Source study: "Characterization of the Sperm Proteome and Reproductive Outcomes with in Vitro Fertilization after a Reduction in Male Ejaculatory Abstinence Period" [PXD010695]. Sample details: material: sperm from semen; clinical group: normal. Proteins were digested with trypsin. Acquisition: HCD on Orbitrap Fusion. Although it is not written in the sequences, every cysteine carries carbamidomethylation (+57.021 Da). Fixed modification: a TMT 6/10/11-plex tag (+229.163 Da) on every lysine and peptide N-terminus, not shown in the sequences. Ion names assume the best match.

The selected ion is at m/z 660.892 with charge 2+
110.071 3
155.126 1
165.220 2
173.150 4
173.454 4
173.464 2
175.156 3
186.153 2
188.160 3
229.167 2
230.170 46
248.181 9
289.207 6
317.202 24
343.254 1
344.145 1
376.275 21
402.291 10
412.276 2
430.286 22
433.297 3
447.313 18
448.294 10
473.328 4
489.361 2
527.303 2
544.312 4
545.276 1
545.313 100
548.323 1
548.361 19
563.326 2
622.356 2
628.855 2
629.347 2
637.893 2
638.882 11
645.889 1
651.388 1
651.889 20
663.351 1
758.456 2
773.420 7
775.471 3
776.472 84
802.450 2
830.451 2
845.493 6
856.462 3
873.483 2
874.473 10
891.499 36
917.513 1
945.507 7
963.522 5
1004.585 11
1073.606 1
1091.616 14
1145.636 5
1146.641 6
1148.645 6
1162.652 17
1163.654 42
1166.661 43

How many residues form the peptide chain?
8 residues.

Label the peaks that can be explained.
376.275 -> y1+ +K; 447.313 -> y2+ +A; 548.361 -> y3+ +T; 776.472 -> y5+ +ID; 891.499 -> y6+ +D; 1004.585 -> y7+ +L; 317.202 -> b1+ +S; 430.286 -> b2+ +L; 545.313 -> b3+ +D; 773.420 -> b5+ +ID; 874.473 -> b6+ +T; 945.507 -> b7+ +A; 758.456 -> y5-H2O+; 873.483 -> y6-H2O+; 412.276 -> b2-H2O+; 527.303 -> b3-H2O+; 856.462 -> b6-H2O+; 289.207 -> a1+; 402.291 -> a2+; 917.513 -> a7+; 651.889 -> prec-H2O++; 344.145 -> internal-DID; 230.170 -> intact tag

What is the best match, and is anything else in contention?
SLDIDTAK
Conf.: confident, 99%
Other contenders: none

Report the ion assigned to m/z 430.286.
That's b2+ at m/z 430.286, in other words the first 2 residues (SL), charge 1+.

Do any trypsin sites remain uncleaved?
Missed cleavages: none.

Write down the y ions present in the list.
y1, y2, y3, y5, y6 and y7.

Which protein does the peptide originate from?
DCN1-like protein 5 (DCUN1D5, Q9BTE7), residues 156 to 163.